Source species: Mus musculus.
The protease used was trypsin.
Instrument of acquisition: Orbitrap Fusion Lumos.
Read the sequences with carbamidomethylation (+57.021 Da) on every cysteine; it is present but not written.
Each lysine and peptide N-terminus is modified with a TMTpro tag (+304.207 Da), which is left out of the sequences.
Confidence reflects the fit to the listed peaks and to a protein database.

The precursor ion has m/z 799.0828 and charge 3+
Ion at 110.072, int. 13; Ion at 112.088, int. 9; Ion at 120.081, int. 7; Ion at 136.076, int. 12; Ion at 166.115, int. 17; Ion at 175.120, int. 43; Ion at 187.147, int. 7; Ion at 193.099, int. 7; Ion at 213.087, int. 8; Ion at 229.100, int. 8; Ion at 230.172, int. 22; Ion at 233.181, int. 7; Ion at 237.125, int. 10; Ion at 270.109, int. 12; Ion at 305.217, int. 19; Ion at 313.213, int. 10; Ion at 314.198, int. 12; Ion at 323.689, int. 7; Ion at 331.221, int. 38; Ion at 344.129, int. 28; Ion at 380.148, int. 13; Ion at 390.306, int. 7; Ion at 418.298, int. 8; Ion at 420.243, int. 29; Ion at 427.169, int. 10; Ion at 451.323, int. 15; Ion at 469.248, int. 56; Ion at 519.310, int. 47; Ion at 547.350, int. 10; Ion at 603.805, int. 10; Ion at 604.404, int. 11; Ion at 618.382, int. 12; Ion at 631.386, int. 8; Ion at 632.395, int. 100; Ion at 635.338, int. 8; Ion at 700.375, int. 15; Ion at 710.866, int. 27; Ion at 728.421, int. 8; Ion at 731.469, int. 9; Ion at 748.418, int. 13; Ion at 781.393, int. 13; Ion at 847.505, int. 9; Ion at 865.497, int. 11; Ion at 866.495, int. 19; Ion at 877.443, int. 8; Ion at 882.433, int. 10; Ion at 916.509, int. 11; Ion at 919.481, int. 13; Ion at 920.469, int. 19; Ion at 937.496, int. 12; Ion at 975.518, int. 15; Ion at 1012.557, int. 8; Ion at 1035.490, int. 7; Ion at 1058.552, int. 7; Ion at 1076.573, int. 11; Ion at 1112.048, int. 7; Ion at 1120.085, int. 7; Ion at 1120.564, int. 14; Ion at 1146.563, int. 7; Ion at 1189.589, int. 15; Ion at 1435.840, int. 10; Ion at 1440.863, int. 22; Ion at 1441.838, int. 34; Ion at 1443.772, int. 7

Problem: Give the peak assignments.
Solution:
175.120 y1
331.221 y2
166.115 y2^2+
323.689 y5^2+
937.496 y8
469.248 y8^2+
603.805 y11^2+
710.866 y13^2+
882.433 y16^2+
420.243 b1
519.310 b2
632.395 b3
975.518 b6
1076.573 b7
313.213 y2-18
314.198 y2-17
700.375 y6-17
919.481 y8-18
920.469 y8-17
1035.490 y9-17
1058.552 b7-18
604.404 a3
213.087 internal PD
229.100 internal PM
270.109 internal GPD
344.129 internal PMD
112.088 imm(R-17)
136.076 imm(Y)
305.217 intact tag

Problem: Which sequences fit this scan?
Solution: DVIPMDTLGPDGYATVDRR, probability 99%

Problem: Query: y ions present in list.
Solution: y1, y2, y5, y8, y11, y13 and y16.

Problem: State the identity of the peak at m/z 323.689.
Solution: The peak at m/z 323.689 is assigned to y5^2+, which represents the last 5 residues (TVDRR), charge 2+.

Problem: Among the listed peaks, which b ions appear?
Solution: b1, b2, b3, b6 and b7.

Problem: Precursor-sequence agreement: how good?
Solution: Compared with the calculated m/z (799.0797), the error amounts to +3.8 ppm.